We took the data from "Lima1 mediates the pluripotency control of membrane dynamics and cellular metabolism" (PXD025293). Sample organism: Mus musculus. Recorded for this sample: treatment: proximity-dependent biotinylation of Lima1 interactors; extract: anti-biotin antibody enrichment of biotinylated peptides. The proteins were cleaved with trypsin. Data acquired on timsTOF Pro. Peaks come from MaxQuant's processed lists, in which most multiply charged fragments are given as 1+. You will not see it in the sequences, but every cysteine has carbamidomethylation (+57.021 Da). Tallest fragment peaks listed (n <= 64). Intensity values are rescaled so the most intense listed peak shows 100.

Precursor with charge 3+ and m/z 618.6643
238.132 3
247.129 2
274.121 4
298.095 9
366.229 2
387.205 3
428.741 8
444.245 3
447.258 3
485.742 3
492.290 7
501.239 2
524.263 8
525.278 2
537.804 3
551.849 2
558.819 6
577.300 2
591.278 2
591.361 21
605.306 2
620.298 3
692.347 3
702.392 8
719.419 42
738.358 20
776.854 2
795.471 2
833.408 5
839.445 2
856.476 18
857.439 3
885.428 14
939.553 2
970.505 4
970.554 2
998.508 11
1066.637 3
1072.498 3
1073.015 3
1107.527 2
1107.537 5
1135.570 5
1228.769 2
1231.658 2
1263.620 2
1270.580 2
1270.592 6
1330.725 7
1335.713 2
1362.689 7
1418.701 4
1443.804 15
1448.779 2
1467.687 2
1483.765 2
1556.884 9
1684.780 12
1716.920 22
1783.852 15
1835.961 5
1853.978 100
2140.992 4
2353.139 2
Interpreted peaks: 274.121: internal-CL, 298.095: b2, 387.205: internal-CLL, 428.741: y7++, 492.290: y4, 524.263: b4, 558.819: y9++, 591.361: y5, 702.392: y6-NH3, 719.419: y6, 738.358: b6, 839.445: y7-NH3, 856.476: y7, 885.428: b7, 998.508: b8, 1135.570: b9, 1231.658: y10, 1263.620: b10, 1330.725: y11, 1362.689: b11, 1443.804: y12, 1556.884: y13, 1716.920: y14, 1853.978: prec
Best hit: HCLLVDFLHQVGLFR
Confidence: 99%
Runners-up: -
Formula: C86H132N24O20S | Intensity explained: 72% | Bond coverage: 11 of 14 | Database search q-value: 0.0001 | Protein: Nuclear pore complex protein Nup133 (Nup133, Q8R0G9) | Protein positions: 607-621 | Protein's organism: Mus musculus | Precursor neutral mass: 1852.971 Da | Cleavage: one end was not made by the enzyme | Order not shown by the fragments: G12-R15